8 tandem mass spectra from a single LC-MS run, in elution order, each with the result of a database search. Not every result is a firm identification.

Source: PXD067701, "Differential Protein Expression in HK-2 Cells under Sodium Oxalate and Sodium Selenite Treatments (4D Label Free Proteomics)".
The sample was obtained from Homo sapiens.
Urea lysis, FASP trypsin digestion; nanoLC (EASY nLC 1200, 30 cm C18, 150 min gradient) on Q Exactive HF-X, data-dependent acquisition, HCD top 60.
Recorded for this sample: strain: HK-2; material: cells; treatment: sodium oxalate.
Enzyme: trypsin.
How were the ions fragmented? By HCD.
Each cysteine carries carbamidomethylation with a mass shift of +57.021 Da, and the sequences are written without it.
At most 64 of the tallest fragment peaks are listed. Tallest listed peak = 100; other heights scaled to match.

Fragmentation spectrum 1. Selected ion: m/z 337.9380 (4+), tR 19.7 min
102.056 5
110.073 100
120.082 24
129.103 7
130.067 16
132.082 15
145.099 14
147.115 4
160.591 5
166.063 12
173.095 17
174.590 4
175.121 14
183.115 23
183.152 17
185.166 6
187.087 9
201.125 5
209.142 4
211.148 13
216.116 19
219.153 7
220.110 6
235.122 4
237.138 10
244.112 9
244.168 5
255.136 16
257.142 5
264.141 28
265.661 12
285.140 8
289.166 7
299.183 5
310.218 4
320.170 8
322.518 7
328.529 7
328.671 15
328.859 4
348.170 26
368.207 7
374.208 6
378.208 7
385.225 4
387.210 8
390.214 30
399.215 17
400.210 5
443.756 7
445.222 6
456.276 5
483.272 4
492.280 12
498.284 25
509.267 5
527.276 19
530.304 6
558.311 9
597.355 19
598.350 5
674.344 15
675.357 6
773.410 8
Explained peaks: 110.073 is Imm-H | 390.214 is y(3)+ | 264.141 is y(4)++ | 348.170 is b(3)-H2O+ | 120.082 is Imm-F | 527.276 is y(4)+ | 183.152 is internal-PL-CO | 255.136 is y(4)-H2O++ | 674.344 is y(5)+ | 328.671 is y(5)-H2O++ | 175.121 is y(1)+ | 211.148 is internal-PL | 492.280 is y(8)++ | 237.138 is internal-VH | 558.311 is b(5)-H2O+ | 285.140 is internal-FH | 773.410 is y(6)+ | 387.210 is y(6)++ | 378.208 is y(6)-H2O++ | 443.756 is y(7)++ | 289.166 is y(2)+ | 374.208 is y(9)+++ | 445.222 is b(4)-H2O+ | 509.267 is y(4)-H2O+ | 102.056 is a(1)+ | 257.142 is internal-FH-CO | 201.125 is a(2)+ | 209.142 is internal-VH-CO | 483.272 is y(8)-H2O++ | 174.590 is b(3)-H2O++ | 310.218 is internal-PLV | 235.122 is internal-HP
Proposed peptides:
1. EVHPLVFHTNR: 99%
Calculated monoisotopic mass: 1347.7048 Da | Backbone bonds with an ion: 9 of 10 | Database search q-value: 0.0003 | Source protein: GTP-binding nuclear protein Ran (RAN, P62826) | Precursor neutral mass: 1347.723 Da

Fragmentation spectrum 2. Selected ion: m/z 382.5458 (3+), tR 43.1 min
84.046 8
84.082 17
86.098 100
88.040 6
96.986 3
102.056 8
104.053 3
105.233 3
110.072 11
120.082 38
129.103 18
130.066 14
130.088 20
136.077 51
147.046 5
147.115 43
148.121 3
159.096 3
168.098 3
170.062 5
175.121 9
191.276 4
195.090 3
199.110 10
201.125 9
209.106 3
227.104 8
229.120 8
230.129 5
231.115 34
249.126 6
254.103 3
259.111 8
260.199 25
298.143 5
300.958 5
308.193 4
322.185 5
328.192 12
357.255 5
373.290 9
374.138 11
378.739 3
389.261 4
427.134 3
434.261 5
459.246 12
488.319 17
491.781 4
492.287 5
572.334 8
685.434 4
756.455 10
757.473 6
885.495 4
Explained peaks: 86.098 is Imm-L/I | 136.077 is Imm-Y | 120.082 is Imm-F | 459.246 is y(3)+ | 110.072 is Imm-H | 756.455 is y(6)+ | 199.110 is internal-PE-CO | 175.121 is y(1)+ | 572.334 is y(4)+ | 102.056 is Imm-E | 227.104 is internal-PE | 84.046 is Imm-E-H2O | 298.143 is internal-PEA | 230.129 is y(3)++ | 322.185 is y(2)+ | 491.781 is y(8)++ | 885.495 is y(7)+ | 378.739 is y(6)++
Proposed peptides:
1. YPEALLHFR: 85%
2. another sequence or form: 15%
Calculated monoisotopic mass: 1144.6029 Da | Backbone bonds with an ion: 7 of 8 | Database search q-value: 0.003 | Source protein: Legumain (LGMN, Q99538) | Precursor neutral mass: 1144.616 Da

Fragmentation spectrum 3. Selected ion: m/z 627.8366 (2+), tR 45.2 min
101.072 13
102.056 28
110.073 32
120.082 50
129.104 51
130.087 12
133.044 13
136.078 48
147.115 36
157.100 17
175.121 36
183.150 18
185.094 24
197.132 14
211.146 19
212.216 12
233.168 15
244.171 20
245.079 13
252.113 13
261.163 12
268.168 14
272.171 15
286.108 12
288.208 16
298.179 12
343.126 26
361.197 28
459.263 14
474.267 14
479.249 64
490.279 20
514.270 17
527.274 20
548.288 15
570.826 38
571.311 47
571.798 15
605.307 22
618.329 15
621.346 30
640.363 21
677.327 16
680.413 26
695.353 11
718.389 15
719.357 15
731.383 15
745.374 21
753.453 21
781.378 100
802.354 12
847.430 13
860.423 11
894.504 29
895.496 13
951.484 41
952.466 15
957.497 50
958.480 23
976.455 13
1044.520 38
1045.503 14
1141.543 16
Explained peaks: 479.249 is y(7)++ | 957.497 is y(7)+ | 1044.520 is y(8)+ | 175.121 is y(1)+ | 361.197 is y(2)+ | 102.056 is Imm-E | 211.146 is b(2)+ | 183.150 is a(2)+ | 1141.543 is y(9)+ | 731.383 is y(5)+ | 101.072 is Imm-Q | 298.179 is b(3)+ | 860.423 is y(6)+
Proposed peptides:
1. IPSPELQEWR: 99%
Calculated monoisotopic mass: 1253.6404 Da | Backbone bonds with an ion: 7 of 9 | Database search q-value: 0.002 | Precursor neutral mass: 1253.659 Da

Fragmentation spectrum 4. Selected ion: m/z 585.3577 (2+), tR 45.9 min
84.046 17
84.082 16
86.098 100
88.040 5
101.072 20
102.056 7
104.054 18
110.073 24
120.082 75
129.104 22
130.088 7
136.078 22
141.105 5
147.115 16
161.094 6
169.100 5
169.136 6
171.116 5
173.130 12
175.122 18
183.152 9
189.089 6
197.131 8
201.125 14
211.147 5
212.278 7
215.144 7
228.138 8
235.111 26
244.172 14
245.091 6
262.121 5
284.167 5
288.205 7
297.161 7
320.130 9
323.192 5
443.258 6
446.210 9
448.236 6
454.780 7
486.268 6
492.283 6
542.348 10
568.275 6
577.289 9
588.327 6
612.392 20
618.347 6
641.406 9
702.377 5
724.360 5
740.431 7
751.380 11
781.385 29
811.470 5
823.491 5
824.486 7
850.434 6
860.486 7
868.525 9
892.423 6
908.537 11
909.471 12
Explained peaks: 86.098 is Imm-L/I | 129.104 is y(1)-H2O+ | 147.115 is y(1)+ | 84.082 is Imm-K-NH3 | 244.172 is y(2)+ | 908.537 is b(10)-H2O+ | 641.406 is y(7)+ | 868.525 is y(9)+ | 228.138 is internal-VAG | 297.161 is internal-AGAP | 130.088 is y(1)-NH3+ | 189.089 is b(2)+ | 161.094 is a(2)+ | 443.258 is y(5)+ | 284.167 is b(3)-H2O+
Proposed peptides:
1. STLNLVVAGAPK: 75%
2. another sequence or form: 25%
Precursor neutral mass: 1168.701 Da

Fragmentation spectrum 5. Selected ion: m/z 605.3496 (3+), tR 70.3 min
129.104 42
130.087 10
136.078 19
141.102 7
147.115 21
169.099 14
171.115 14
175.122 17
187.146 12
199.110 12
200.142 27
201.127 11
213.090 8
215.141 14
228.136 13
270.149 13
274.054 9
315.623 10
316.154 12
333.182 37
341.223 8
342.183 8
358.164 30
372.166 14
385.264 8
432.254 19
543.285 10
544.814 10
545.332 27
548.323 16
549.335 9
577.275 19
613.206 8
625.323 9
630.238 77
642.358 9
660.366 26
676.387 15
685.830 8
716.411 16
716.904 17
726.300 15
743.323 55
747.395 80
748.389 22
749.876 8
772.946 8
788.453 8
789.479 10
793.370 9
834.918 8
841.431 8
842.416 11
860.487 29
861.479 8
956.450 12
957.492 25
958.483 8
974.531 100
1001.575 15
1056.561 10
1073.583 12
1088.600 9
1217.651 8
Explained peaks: 136.078 is Imm-Y | 175.122 is y(1)+ | 716.411 is y(12)++ | 548.323 is y(4)+ | 1001.575 is y(8)+ | 171.115 is a(2)+ | 270.149 is b(3)+ | 199.110 is b(2)+ | 544.814 is y(9)++ | 1088.600 is y(9)+ | 772.946 is y(13)++ | 1217.651 is y(10)+ | 385.264 is y(3)+
Proposed peptides:
1. TPAITLESPDIKYPLR: 90%
Calculated monoisotopic mass: 1812.9985 Da | Backbone bonds with an ion: 9 of 15 | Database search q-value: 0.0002 | Source protein: NADH-cytochrome b5 reductase 3 (CYB5R3, P00387) | Precursor neutral mass: 1813.027 Da

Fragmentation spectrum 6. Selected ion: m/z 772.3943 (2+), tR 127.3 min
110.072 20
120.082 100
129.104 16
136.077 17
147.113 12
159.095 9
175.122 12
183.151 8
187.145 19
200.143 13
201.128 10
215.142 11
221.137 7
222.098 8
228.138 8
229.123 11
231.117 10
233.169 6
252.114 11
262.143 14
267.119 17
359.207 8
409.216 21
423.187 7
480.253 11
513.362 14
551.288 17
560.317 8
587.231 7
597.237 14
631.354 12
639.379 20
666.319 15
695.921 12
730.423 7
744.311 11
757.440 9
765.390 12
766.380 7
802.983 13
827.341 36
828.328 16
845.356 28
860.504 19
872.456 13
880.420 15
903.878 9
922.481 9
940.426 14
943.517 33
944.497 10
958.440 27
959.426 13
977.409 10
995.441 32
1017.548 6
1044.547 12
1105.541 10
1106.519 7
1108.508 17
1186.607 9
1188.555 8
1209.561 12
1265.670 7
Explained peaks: 943.517 is y(8)+ | 872.456 is y(7)+ | 175.122 is y(1)+ | 757.440 is y(6)+ | 159.095 is Imm-W | 1186.607 is y(10)+ | 359.207 is y(3)+
Proposed peptides:
1. EDLGWADWVLSPR: 80%
2. another sequence or form: 20%
Precursor neutral mass: 1542.774 Da

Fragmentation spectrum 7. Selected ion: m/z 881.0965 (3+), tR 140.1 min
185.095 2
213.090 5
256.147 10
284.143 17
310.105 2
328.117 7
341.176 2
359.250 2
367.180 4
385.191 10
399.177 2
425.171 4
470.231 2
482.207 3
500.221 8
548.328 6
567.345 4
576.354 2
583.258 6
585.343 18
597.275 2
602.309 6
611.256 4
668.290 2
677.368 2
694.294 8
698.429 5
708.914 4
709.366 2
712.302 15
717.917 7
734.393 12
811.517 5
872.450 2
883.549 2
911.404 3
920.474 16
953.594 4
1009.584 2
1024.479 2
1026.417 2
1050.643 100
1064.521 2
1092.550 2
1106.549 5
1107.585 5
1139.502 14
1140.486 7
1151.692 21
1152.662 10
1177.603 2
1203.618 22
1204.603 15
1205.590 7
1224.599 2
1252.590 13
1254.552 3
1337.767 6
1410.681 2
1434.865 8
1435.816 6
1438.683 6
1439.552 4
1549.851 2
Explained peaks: 1203.618 is y(9)+ | 920.474 is y(7)+ | 1139.502 is b(10)+ | 1252.590 is b(11)+ | 734.393 is y(6)+ | 602.309 is y(9)++ | 548.328 is y(4)+ | 1438.683 is b(12)+ | 1106.549 is y(8)+ | 911.404 is b(8)+ | 1224.599 is a(11)+ | 1024.479 is y(16)++ | 1410.681 is a(12)+ | 677.368 is y(5)+
Proposed peptides:
1. ILDDHDSDLDLWPWWGEPIYR: 90%
Calculated monoisotopic mass: 2640.2285 Da | Backbone bonds with an ion: 10 of 20 | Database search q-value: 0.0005 | Source protein: Pyruvate dehydrogenase phosphatase regulatory subunit, mitochondrial (PDPR, Q8NCN5) | Precursor neutral mass: 2640.268 Da

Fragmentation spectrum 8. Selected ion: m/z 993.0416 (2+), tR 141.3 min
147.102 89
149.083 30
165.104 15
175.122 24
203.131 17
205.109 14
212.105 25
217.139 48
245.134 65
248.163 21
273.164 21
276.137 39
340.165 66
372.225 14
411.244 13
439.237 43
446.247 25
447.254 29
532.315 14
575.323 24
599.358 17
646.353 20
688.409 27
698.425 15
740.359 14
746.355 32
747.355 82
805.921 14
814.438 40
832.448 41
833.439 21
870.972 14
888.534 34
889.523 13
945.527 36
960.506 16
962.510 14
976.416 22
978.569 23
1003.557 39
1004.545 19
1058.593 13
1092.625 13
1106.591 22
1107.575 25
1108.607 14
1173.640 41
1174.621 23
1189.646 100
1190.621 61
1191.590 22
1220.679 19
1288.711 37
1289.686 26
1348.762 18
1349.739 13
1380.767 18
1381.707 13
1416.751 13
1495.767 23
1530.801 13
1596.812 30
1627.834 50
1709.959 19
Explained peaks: 1189.646 is y(10)+ | 340.165 is internal-PNQ | 245.134 is b(2)+ | 1627.834 is y(14)+ | 217.139 is a(2)+ | 439.237 is internal-PNQV | 814.438 is y(14)++ | 1003.557 is y(9)+ | 1288.711 is y(11)+ | 888.534 is y(8)+ | 447.254 is y(4)+ | 688.409 is y(6)+ | 575.323 is y(5)+ | 248.163 is y(2)+ | 805.921 is y(14)-NH3++ | 870.972 is y(15)++ | 1416.751 is y(12)+ | 1530.801 is y(13)+
Proposed peptides:
1. MLLPNQVWDSIIQQATK: 99%
Calculated monoisotopic mass: 1984.0452 Da | Backbone bonds with an ion: 12 of 16 | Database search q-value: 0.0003 | Source protein: Exportin-1 (XPO1, O14980) | Precursor neutral mass: 1984.069 Da